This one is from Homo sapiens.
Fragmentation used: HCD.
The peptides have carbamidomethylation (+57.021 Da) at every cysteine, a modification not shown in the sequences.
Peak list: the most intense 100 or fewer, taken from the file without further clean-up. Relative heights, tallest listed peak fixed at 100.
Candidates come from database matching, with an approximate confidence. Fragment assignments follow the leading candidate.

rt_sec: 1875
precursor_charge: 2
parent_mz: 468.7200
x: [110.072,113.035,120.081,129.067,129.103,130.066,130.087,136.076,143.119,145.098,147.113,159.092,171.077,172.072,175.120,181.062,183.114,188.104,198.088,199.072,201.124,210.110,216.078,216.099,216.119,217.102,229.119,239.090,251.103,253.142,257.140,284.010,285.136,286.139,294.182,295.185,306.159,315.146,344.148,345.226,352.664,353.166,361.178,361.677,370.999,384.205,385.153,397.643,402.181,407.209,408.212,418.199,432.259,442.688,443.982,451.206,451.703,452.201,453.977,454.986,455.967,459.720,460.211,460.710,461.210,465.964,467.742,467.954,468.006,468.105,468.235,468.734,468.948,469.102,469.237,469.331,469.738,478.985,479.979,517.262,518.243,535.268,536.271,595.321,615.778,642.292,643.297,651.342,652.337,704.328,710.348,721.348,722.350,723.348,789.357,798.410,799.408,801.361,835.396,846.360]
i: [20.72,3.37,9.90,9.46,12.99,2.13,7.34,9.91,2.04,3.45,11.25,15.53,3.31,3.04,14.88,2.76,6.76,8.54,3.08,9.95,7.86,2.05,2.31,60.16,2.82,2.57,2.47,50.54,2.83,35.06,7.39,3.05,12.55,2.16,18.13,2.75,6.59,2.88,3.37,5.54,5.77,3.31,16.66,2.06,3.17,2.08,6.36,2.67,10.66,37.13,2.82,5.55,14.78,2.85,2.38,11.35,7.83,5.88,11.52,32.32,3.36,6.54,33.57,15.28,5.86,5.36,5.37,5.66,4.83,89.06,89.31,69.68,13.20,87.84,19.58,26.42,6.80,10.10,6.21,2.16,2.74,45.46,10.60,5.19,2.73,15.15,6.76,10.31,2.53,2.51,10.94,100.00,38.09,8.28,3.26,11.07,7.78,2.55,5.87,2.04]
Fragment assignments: y1 (175.12), y2 (306.16), y3 (407.21), y4 (535.27), y5 (721.35), y5²⁺ (361.18), y6 (835.40), y6²⁺ (418.20), b2 (216.10), b3 (402.18), y4-H2O (517.26), y4-NH3 (518.24), y5-NH3 (704.33), y5-NH3²⁺ (352.66), b2-H2O (198.09), b2-NH3 (199.07), b3-NH3 (385.15), a2 (188.10), p-H2O²⁺ (459.72), p-NH3²⁺ (460.21), internal WQ (315.15), W immonium (159.09), b2 M+1 (217.10), y5-NH3²⁺ M+1 (353.17), y5²⁺ M+1 (361.68), y3 M+1 (408.21), p-NH3²⁺ M+1 (460.71), p-NH3²⁺ M+2 (461.21), y4 M+1 (536.27), y5 M+1 (722.35), y5 M+2 (723.35)
Top candidate: TNWQTMR 90%
Error: -3.1 ppm
Explained intensity: 36%
From protein: Glutamate--cysteine ligase catalytic subunit (GCLC, P48506)
Protein positions: 404-410
Organism: Homo sapiens
Order not shown by the fragments: none